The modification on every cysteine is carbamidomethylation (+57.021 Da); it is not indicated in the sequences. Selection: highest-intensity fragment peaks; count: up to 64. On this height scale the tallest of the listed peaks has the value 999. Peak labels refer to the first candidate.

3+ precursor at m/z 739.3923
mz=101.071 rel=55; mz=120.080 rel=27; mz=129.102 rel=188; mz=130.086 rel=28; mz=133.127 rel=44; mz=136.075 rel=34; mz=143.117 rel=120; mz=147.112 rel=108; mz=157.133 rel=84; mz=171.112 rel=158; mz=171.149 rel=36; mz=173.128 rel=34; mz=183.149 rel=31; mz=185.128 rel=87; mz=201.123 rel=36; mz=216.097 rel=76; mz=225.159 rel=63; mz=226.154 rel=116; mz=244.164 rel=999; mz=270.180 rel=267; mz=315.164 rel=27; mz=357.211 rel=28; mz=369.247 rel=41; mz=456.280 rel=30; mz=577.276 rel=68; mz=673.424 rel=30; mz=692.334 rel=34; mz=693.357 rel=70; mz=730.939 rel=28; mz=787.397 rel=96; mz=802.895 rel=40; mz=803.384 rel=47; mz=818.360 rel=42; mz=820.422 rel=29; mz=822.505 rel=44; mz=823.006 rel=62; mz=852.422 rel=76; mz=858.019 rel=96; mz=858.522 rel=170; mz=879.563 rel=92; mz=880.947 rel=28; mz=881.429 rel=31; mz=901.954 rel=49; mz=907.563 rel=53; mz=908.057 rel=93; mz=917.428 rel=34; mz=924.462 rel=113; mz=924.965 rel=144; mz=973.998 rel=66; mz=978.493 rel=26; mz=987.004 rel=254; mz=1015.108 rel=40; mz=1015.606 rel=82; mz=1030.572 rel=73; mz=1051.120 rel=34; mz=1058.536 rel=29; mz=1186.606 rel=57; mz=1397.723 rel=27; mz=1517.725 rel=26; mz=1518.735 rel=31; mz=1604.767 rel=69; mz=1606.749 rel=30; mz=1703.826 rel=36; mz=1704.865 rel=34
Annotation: Imm-Q 101.07, Imm-F 120.08, y1-H2O 129.10, y1-NH3 130.09, a2 143.12, y1 147.11, b2 171.11, internal-SQ 216.10, y2-H2O 226.15, y2 244.16, b3 270.18, b4 369.25, b5 456.28, internal-KFWD 577.28, y5 692.33, y15²⁺ 880.95, y16²⁺ 924.46, y16²⁺ isotope 924.97, y17²⁺ 974.00, b18-NH3²⁺ 978.49, b18²⁺ 987.00, y8 1030.57, b11 1058.54, b12 1186.61
Possible peptides:
  GLVVSGSKDSQQPIKFWDPK (99%)
Modified residues: none | Calculated monoisotopic mass: 2215.1637 Da | Precursor mass error: -3.9 ppm | Cleavages seen: 9 of 19 | Protein: pre-mRNA 3' end processing protein WDR33 (WDR33, Q9C0J8) | Residues: 257-276 | Measured neutral mass: 2215.155 Da | Order not shown by the fragments: G1-L2, G6-Q11, P13-K15, F16-D18

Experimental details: The sample originates from Homo sapiens. Sample details: extract: whole proteome; method: triplex SILAC (light/medium/heavy), basic reversed-phase fractionation, Q Exactive; silac mix: light lenalidomide 1 uM, medium lenalidomide 10 uM, heavy DMSO; fraction: 17. The peptides result from digestion with trypsin. Peptide fragmentation: HCD.